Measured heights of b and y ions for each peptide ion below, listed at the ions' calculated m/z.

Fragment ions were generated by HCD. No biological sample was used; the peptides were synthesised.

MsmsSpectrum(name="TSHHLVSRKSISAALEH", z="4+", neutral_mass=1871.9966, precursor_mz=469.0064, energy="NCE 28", MZ=np.array([156.077,189.087,235.124,270.642,285.119,288.648,314.158,326.146,338.182,398.203,416.239,433.246,445.249,463.205,468.928,470.940,492.607,516.627,523.796,530.302,540.278,556.315,562.313,567.312,576.289,591.324,599.831,623.854,627.310,649.365,667.370,702.889,705.907,738.408,774.436,794.950]), relInt=np.array([100,11,6,6,19,6,6,8,6,28,14,3,8,11,14,8,8,33,3,6,22,14,50,11,6,36,14,8,19,17,6,6,11,17,11,3]), assignment=["y1","b2","y4(2+)","y5(2+)","y2","b5(2+)","y6(2+)","b3","b6(2+)","y3","b11(3+)","y12(3+)","b12(3+)","b4","b13(3+)","y13(3+)","b14(3+)","y14(3+)","b9(2+)","b15(3+)","y5","y10(2+)","y15(3+)","b10(2+)","b5","y16(3+)","y11(2+)","b11(2+)","y6","y12(2+)","b12(2+)","b13(2+)","y13(2+)","b14(2+)","y14(2+)","b15(2+)"])

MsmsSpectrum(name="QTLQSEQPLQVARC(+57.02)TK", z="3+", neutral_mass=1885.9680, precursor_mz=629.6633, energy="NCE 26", MZ=np.array([147.113,230.114,343.198,431.732,536.800,600.830,635.329,665.351,708.867,734.398,772.896,829.438,862.456,879.962,1072.593]), relInt=np.array([8,14,12,3,32,19,3,23,100,3,41,45,9,7,8]), assignment=["y1","b2","b3","y7(2+)","y9(2+)","y10(2+)","y5","y11(2+)","y12(2+)","y6","y13(2+)","y14(2+)","y7","y15(2+)","y9"])

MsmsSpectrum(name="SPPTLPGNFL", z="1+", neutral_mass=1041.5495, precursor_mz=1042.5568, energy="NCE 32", MZ=np.array([185.092,279.170,282.145,383.193,393.213,496.277,547.287,593.329,650.351,660.372,764.394,858.472,911.462,955.525]), relInt=np.array([23,4,7,26,2,31,100,2,1,13,1,4,3,15]), assignment=["b2","y2","b3","b4","y3","b5","y5","b6","b7","y6","b8","y8","b9","y9"])

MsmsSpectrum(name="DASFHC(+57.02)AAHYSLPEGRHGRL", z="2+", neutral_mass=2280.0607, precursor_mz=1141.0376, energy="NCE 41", MZ=np.array([187.071,274.103,288.203,345.224,482.283,558.231,638.385,695.406,711.373,718.261,782.411,789.298,860.336,862.426,921.501,930.955,997.394,1034.585,1075.490,1083.524,1121.617,1160.458,1247.490,1284.681]), relInt=np.array([26,37,8,25,57,100,5,33,7,76,12,67,72,15,26,15,37,8,12,30,10,10,7,9]), assignment=["b2","b3","y2","y3","y4","b5","y5","y6","y12(2+)","b6","y14(2+)","b7","b8","y15(2+)","y8","y16(2+)","b9","y9","b19(2+)","y19(2+)","y10","b10","b11","y11"])

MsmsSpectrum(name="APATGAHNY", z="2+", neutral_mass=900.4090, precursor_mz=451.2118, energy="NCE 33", MZ=np.array([169.097,182.081,240.134,296.124,367.167,415.693,433.183,561.242,662.289,733.326,830.379]), relInt=np.array([100,17,11,19,22,61,47,29,73,93,14]), assignment=["b2","y1","b3","y2","y7(2+)","y8(2+)","y3","y5","y6","y7","y8"])

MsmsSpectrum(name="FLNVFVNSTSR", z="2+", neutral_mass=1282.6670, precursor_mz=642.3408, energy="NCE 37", MZ=np.array([175.119,261.160,363.199,375.203,450.231,474.271,564.274,663.342,810.410,909.479,1023.522,1136.606]), relInt=np.array([30,40,5,33,9,3,31,48,100,27,54,4]), assignment=["y1","b2","y3","b3","y4","b4","y5","y6","y7","y8","y9","y10"])

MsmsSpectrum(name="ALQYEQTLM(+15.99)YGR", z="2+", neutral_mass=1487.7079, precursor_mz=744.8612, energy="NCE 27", MZ=np.array([175.119,185.128,232.140,313.187,395.204,442.718,476.250,507.240,542.239,588.771,605.293,652.801,655.323,709.343,733.352,756.371,834.399,884.429,947.483,1013.472,1094.519,1176.535,1304.594]), relInt=np.array([6,37,27,76,42,3,13,2,41,3,13,22,33,4,5,49,5,62,2,68,4,100,17]), assignment=["y1","b2","y2","b3","y3","y7(2+)","b4","y8(2+)","y4","y9(2+)","b5","y10(2+)","y5","y11(2+)","b6","y6","b7","y7","b8","y8","b9","y9","y10"])

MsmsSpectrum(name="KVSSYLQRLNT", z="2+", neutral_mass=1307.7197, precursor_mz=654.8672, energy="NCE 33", MZ=np.array([120.066,228.171,234.108,315.203,402.235,481.775,503.294,538.317,565.298,595.338,631.352,678.382,744.436,806.441,907.500,994.532,1081.564,1180.632]), relInt=np.array([2,19,3,6,2,5,8,3,3,8,15,3,19,2,13,18,100,21]), assignment=["y1","b2","y2","b3","b4","b8(2+)","y4","b9(2+)","b5","b10(2+)","y5","b6","y6","b7","y7","y8","y9","y10"])

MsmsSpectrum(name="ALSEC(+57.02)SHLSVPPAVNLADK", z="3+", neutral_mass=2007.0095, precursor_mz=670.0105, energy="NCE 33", MZ=np.array([147.113,185.128,262.140,272.160,333.177,414.235,446.261,462.761,560.304,659.372,730.409,785.325,804.414,827.462,898.409,912.451,924.515,985.441,1023.583,1084.509,1110.615,1223.699]), relInt=np.array([17,26,9,3,10,29,4,100,15,9,16,10,3,60,12,21,83,21,8,12,11,4]), assignment=["y1","b2","y2","b3","y3","y8(2+)","y4","y9(2+)","y5","y6","y7","b7","y15(2+)","y8","b8","y17(2+)","y9","b9","y10","b10","y11","y12"])

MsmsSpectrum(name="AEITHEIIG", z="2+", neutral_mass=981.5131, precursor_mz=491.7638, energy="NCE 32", MZ=np.array([189.123,201.087,314.171,341.164,415.219,552.278,568.309,669.357,681.320,782.441,794.404]), relInt=np.array([24,25,2,9,2,14,2,2,100,4,68]), assignment=["y2","b2","b3","b6(2+)","b4","b5","y5","y6","b6","y7","b7"])

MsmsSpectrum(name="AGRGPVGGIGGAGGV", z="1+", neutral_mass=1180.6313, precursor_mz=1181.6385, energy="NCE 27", MZ=np.array([285.167,342.188,644.336,652.353,822.458,840.457,879.480,897.479,950.517,1053.580,1064.560]), relInt=np.array([66,45,69,24,24,28,31,100,21,28,24]), assignment=["b3","b4","y9","b8","b10","y11","b11","y12","b12","y13","b14"])